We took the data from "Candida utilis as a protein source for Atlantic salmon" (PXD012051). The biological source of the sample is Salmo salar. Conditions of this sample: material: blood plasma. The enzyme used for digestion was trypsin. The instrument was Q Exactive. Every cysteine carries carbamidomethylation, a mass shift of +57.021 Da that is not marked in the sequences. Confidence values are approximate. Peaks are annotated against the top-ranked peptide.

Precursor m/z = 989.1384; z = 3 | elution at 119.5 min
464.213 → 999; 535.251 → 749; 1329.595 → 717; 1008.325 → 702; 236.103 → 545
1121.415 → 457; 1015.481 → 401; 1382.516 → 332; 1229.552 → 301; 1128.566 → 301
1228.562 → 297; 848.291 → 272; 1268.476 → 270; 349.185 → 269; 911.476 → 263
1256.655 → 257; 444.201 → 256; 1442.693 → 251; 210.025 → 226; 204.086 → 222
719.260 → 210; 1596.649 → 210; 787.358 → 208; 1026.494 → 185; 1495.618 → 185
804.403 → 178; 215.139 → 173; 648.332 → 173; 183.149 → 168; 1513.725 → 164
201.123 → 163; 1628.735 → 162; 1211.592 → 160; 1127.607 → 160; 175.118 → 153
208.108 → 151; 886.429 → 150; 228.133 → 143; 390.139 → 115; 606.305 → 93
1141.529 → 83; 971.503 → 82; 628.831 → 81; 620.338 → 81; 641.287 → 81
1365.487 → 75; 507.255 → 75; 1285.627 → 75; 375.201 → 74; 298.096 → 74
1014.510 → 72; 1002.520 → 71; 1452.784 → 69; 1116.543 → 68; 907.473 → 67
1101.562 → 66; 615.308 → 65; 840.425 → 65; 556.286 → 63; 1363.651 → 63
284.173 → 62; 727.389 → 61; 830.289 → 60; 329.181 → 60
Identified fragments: 284.173 is y(2) +HK, 444.201 is y(3) +C, 719.260 is y(5) +CD, 848.291 is y(6) +E, 1008.325 is y(7) +C, 1121.415 is y(8) +I, 1268.476 is y(9) +F, 1382.516 is y(10) +N, 1495.618 is y(11) +L, 1596.649 is y(12) +T, 1127.607 is b(10), 1256.655 is b(11) +E, 628.831 is b(11)++, 830.289 is y(6)-H2O, 1365.487 is y(10)-NH3, 1452.784 is b(13)-H2O, 727.389 is b(13)-NH3++, 329.181 is internal-TLN, 375.201 is internal-LNF
Best match: IKPLGFNEEVEITLNFICECDCHK
Certainty: 99%
Other contenders: nothing close
Modified residues: only the fixed ones | Precursor error: +3.8 ppm | Matched intensity: 29% | Precursor neutral mass: 2964.393 Da | Order not fixed by the main ion series: I1-V10, C20-D21, H23-K24